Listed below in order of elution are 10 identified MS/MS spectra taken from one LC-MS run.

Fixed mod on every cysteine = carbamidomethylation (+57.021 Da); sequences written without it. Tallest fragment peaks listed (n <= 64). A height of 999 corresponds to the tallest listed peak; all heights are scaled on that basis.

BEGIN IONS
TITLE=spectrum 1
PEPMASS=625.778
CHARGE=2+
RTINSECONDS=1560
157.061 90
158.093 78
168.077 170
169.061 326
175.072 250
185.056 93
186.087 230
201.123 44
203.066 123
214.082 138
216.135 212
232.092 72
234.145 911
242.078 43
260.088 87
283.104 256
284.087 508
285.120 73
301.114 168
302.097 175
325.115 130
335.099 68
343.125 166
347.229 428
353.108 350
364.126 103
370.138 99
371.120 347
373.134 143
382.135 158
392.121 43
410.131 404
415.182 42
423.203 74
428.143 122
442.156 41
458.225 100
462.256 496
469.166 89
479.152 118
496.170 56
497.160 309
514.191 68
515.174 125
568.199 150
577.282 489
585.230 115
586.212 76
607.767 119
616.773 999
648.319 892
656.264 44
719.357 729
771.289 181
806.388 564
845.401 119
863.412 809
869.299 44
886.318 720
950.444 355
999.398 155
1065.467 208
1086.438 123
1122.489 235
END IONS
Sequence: QGDSGSAADDLSK (prob. 99%)
Taxon: Pseudomonas aeruginosa
Identified fragments:
- 616.773: precursor-H2O 2+
- 234.145: y2
- 648.319: y6
- 863.412: y9
- 719.357: y7
- 886.318: b10-H2O
- 806.388: y8
- 284.087: b3-NH3
- 462.256: y4
- 577.282: y5
- 347.229: y3
- 950.444: y10
- 371.120: b4-NH3
- 169.061: b2-NH3
- 283.104: b3-H2O
- 175.072: int(DS-CO)
- 1122.489: y12
- 186.087: b2
- 216.135: y2-H2O
- 1065.467: y11
- 771.289: b9-H2O
- 302.097: int(ADD)
- 168.077: b2-H2O
- 301.114: b3
- 999.398: b11-H2O
- 373.134: int(AADD)
- 214.082: int(SGS-H2O)
- 515.174: b6-NH3
- 203.066: int(DS)
- 1086.438: b12-H2O
- 428.143: b5-NH3
- 845.401: y9-H2O
- 585.230: b7-H2O
- 370.138: b4-H2O
- 185.056: int(DS-H2O)
- 260.088: int(GDS)
- 158.093: a2
- 586.212: b7-NH3
- 423.203: y9-H2O 2+
- 232.092: int(SGS)
- 514.191: b6-H2O
- 201.123: int(LS)
- 656.264: b8-H2O
- 242.078: int(GDS-H2O)
- 415.182: int(ADDL)

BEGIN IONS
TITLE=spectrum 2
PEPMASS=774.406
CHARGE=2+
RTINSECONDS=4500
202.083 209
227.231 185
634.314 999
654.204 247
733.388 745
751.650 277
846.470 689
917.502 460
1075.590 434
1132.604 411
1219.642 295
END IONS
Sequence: LTNSGGTALVSATAER (prob. 90%)
Taxon: Pseudomonas aeruginosa
Identified fragments:
- 634.314: y6
- 733.388: y7
- 846.470: y8
- 917.502: y9
- 1075.590: y11
- 1132.604: y12
- 1219.642: y13
- 202.083: int(NS)

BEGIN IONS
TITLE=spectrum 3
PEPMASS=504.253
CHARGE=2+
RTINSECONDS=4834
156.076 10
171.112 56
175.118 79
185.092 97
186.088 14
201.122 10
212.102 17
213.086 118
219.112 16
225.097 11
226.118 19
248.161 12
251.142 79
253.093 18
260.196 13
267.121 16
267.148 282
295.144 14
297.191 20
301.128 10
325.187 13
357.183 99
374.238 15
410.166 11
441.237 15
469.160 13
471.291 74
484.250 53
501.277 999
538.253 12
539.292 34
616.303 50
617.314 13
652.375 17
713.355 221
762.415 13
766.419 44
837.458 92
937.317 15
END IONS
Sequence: FFPDPQTR (prob. 95%)
Taxon: Pseudomonas aeruginosa
Identified fragments:
- 501.277: y4
- 267.148: a2
- 713.355: y6
- 213.086: int(PD)
- 357.183: y6 2+
- 185.092: int(PD-CO)
- 251.142: y4 2+
- 175.118: y1
- 484.250: y4-NH3
- 616.303: y5
- 226.118: int(PQ)
- 295.144: b2

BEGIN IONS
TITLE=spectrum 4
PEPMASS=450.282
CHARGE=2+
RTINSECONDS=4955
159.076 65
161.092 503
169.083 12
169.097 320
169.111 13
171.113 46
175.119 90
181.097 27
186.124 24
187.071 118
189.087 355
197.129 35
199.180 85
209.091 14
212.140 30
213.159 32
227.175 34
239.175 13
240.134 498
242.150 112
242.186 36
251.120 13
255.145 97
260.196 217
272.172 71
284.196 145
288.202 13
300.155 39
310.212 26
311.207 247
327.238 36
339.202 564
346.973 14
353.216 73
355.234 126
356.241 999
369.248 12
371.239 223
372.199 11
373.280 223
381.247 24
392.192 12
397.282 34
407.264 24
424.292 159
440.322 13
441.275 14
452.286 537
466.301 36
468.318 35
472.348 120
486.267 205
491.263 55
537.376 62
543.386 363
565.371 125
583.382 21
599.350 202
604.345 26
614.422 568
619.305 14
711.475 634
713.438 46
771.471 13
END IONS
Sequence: STPAAVLLK (prob. 99%)
Taxon: Pseudomonas aeruginosa
Identified fragments:
- 356.241: y7 2+
- 711.475: y7
- 614.422: y6
- 339.202: int(PAAV)
- 452.286: int(PAAVL)
- 161.092: a2
- 240.134: int(PAA)
- 543.386: y5
- 189.087: b2
- 169.097: int(PA)
- 373.280: y3
- 260.196: y2
- 284.196: int(AVL)
- 355.234: int(AAVL)
- 565.371: int(PAAVLL)
- 472.348: y4
- 242.150: int(AAV)
- 199.180: int(LL-CO)
- 171.113: int(AV)
- 242.186: y2-H2O
- 397.282: int(AVLL)
- 227.175: int(LL)
- 213.159: int(VL)
- 441.275: precursor-H2O 2+

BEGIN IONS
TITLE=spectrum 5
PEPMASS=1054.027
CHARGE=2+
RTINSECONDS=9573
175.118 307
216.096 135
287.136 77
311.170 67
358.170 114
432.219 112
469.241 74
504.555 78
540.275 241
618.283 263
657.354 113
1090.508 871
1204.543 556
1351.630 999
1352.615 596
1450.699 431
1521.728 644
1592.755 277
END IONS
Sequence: VSINTAAVFNPEFVGEAADR (prob. 90%)
Taxon: Pseudomonas aeruginosa
Identified fragments:
- 1351.630: y12
- 1090.508: y10
- 1521.728: y14
- 1204.543: y11
- 1450.699: y13
- 175.118: y1
- 1592.755: y15
- 618.283: y6
- 216.096: int(NT)
- 358.170: int(NTAA)
- 657.354: b7
- 432.219: y4
- 287.136: int(NTA)

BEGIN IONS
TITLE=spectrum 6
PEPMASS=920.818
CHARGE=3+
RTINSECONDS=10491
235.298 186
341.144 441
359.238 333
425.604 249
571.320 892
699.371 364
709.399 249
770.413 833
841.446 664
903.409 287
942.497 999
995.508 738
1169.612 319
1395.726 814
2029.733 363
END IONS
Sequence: LPLADLDEQIVGTPENLTAAQPDALR (prob. 90%)
Taxon: Pseudomonas aeruginosa
Identified fragments:
- 942.497: y9
- 571.320: y5
- 770.413: y7
- 1395.726: y13
- 995.508: b9
- 841.446: y8
- 341.144: int(PEN)
- 699.371: y6
- 359.238: y3
- 1169.612: y11

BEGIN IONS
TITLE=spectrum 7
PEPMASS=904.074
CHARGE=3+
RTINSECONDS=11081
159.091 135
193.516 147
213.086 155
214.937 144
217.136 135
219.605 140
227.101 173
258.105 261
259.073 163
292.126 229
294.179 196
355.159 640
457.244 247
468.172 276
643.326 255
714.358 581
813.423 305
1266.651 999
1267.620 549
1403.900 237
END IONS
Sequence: EM(ox)IEEM(ox)ASAYQEPEQVVAWYFK (prob. 90%)
Taxon: Pseudomonas aeruginosa
Identified fragments:
- 1266.651: y10
- 355.159: int(QEP)
- 714.358: y5
- 813.423: y6
- 258.105: int(QE)
- 643.326: y4
- 457.244: y3
- 292.126: int(YQ)
- 294.179: y2
- 227.101: int(EP)
- 259.073: b2-H2O
- 213.086: b2-CH4SO
- 159.091: imm W

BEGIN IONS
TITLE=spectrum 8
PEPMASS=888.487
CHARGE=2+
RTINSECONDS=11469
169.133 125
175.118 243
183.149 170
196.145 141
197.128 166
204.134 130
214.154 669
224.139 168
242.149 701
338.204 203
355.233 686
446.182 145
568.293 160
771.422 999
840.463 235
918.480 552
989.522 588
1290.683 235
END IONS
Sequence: QLLMTSIAFPLELDGK (prob. 90%)
Taxon: Pseudomonas aeruginosa
Identified fragments:
- 771.422: y7
- 242.149: b2
- 355.233: b3
- 214.154: a2
- 989.522: y9
- 918.480: y8
- 1290.683: y12
- 840.463: b8-H2O
- 338.204: b3-NH3
- 224.139: b2-H2O
- 568.293: int(PLELD)
- 204.134: y2

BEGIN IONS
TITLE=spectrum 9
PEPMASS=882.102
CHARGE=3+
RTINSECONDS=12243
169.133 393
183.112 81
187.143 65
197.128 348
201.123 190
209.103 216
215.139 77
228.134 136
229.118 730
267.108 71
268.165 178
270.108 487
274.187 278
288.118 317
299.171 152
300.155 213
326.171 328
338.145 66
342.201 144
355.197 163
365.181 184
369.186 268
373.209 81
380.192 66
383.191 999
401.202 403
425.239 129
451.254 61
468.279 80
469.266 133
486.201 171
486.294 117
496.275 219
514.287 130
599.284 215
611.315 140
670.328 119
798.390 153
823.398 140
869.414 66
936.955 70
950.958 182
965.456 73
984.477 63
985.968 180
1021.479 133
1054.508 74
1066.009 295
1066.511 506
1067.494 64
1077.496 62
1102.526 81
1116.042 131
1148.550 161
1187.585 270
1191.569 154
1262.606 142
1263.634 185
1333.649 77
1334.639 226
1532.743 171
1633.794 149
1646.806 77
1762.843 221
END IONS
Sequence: LDATLPVECLAQAAHAWWLEHAAA (prob. 90%)
Taxon: Pseudomonas aeruginosa
Identified fragments:
- 383.191: b4-H2O
- 229.118: b2
- 1066.511: y19 2+ isotope
- 270.108: int(DAT-H2O)
- 401.202: b4
- 326.171: int(PVE)
- 288.118: int(DAT)
- 1066.009: y19 2+
- 369.186: y4
- 496.275: b5-H2O
- 599.284: int(PVECL)
- 300.155: b3
- 201.123: a2
- 486.201: int(PVEC)
- 1532.743: y14
- 1191.569: y10
- 1262.606: y11
- 611.315: y6
- 514.287: b5
- 486.294: a5
- 373.209: a4
- 1333.649: y12
- 1054.508: y9
- 965.456: y8-H2O
- 338.145: int(EHA)
- 380.192: int(LEH)

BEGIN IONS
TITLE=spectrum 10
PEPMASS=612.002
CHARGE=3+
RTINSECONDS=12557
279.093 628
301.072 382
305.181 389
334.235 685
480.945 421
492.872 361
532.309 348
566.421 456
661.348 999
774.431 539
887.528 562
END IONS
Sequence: AASALTGFVELIENLSAK (prob. 90%)
Taxon: Pseudomonas aeruginosa
Identified fragments:
- 661.348: y6
- 887.528: y8
- 774.431: y7
- 305.181: y3
- 532.309: y5

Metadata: This sample is of Pseudomonas aeruginosa PAO1 origin. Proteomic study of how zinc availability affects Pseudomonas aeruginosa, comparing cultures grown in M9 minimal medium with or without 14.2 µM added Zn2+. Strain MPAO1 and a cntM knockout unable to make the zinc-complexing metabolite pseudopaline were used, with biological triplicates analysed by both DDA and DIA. Recorded for this sample: material: cells; medium: M9 minimal medium; time: 16 h (mid-log phase). enzyme=trypsin. These spectra were measured on Q Exactive.